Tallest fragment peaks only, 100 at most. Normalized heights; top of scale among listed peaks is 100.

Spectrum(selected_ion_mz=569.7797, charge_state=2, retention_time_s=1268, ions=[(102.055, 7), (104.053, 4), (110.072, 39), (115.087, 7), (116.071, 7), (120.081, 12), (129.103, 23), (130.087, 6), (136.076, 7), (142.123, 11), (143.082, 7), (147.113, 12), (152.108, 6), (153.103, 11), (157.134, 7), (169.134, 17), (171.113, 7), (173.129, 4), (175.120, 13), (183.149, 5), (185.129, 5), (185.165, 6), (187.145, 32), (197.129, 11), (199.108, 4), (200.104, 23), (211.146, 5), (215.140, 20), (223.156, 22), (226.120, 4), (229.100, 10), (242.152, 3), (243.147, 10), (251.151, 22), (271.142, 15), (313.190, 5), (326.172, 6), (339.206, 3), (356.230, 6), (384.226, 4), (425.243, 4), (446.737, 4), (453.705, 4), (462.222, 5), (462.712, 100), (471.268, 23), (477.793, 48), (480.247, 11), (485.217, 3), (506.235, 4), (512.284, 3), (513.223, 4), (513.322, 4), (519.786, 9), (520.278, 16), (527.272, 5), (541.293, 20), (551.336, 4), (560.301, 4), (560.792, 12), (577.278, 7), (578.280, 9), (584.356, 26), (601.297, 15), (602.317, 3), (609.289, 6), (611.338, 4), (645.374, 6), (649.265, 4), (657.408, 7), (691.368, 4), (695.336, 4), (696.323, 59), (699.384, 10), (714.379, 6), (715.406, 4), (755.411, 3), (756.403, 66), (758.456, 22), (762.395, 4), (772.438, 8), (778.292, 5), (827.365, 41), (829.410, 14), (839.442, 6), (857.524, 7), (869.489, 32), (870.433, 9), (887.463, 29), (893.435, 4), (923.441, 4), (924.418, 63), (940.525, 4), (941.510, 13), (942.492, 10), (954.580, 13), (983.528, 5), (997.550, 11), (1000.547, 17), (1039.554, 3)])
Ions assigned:
m/z 147.113: y1 +K
m/z 480.247: y4 +GFE
m/z 609.289: y5 +Q[+0.9840]
m/z 696.323: y6 +S
m/z 827.365: y7 +M
m/z 924.418: y8 +P
m/z 462.712: y8++
m/z 215.140: b2 +LT
m/z 129.103: y1-H2O
m/z 130.087: y1-NH3
m/z 453.705: y8-H2O++
m/z 197.129: b2-H2O
m/z 187.145: a2
m/z 649.265: internal PMSQ[+0.9840]GF
m/z 102.055: immonium E
m/z 104.053: immonium M
m/z 120.081: immonium F
Best hit: LTPMSQ[+0.9840]GFEK, 99%
Modifications: deamidation on Q6
Formula: C50H79N11O17S
Calculated monoisotopic mass: 1137.5376 Da
Bond coverage: 6 of 9
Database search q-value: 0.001
Organism: Nitratidesulfovibrio vulgaris
Precursor neutral mass: 1137.545 Da

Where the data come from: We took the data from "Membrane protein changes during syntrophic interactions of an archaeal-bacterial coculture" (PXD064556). The study's record names Nitratidesulfovibrio vulgaris str. Hildenborough and Methanococcus maripaludis S2. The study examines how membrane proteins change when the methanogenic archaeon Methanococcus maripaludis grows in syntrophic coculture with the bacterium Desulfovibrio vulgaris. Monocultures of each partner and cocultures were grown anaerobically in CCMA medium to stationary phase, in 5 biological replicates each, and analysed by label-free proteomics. Experimental condition: material: whole cells; medium: CCMA medium, anaerobic, 37 °C; time: stationary phase. The digesting enzyme was trypsin. Fragmentation: HCD; instrument: Orbitrap Exploris 480.